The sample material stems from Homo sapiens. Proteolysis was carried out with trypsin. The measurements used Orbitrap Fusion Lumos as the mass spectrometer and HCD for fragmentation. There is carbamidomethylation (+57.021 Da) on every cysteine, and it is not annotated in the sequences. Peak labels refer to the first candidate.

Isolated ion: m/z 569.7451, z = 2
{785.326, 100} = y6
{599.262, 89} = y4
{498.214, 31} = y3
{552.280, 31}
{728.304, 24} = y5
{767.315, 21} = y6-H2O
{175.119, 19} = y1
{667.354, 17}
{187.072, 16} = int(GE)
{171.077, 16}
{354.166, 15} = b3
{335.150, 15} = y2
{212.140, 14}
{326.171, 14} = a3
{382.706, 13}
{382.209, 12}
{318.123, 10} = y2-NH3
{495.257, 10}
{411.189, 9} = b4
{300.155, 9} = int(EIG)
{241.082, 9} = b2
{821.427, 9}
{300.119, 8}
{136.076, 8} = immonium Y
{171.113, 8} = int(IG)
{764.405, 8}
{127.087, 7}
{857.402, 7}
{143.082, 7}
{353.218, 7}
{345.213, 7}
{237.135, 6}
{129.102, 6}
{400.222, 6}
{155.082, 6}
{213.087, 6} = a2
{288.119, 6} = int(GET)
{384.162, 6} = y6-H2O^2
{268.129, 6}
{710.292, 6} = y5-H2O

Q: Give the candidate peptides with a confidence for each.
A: (-17.03)-QEIGETYCR [99%]

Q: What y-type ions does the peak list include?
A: y1, y2, y3, y4, y5 and y6.

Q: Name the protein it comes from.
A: Xylosyltransferase 1 (XYLT1, Q86Y38), residues 278 to 286.

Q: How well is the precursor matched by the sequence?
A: We calculate m/z 569.7453, so the error is -0.4 ppm.